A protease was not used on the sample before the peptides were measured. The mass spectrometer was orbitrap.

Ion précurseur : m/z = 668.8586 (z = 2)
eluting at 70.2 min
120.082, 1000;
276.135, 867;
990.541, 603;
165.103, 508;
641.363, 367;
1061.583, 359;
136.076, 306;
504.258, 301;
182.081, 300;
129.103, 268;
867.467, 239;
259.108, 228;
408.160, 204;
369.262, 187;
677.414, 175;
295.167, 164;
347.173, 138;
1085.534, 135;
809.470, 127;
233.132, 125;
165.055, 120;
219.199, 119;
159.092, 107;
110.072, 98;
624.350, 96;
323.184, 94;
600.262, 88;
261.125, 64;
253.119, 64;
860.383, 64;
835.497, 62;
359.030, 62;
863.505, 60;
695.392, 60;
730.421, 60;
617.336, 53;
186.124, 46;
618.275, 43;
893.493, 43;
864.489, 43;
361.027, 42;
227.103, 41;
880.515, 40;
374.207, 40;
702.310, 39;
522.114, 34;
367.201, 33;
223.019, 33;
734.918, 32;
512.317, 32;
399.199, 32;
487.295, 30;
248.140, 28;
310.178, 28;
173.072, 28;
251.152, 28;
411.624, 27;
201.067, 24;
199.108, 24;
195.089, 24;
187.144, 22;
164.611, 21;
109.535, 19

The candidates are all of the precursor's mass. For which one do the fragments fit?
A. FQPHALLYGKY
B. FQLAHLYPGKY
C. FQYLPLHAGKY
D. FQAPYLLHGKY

D
Matched ions (b and y): 5 for A, 5 for B, 5 for C and 11 for D.

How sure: 99%
Annotation: 182.081 (y1 +Y) | 310.178 (y2 +K) | 367.201 (y3 +G) | 504.258 (y4 +H) | 617.336 (y5 +L) | 730.421 (y6 +L) | 893.493 (y7 +Y) | 990.541 (y8 +P) | 1061.583 (y9 +A) | 276.135 (b2 +FQ) | 347.173 (b3 +A) | 259.108 (b2-NH3) | 248.140 (a2) | 186.124 (internal GK) | 195.089 (internal HG) | 233.132 (internal PY-CO) | 251.152 (internal LH) | 261.125 (internal PY) | 323.184 (internal HGK) | 374.207 (internal PYL) | 487.295 (internal PYLL) | 624.350 (internal PYLLH) | 110.072 (imm(H)) | 120.082 (imm(F)) | 136.076 (imm(Y))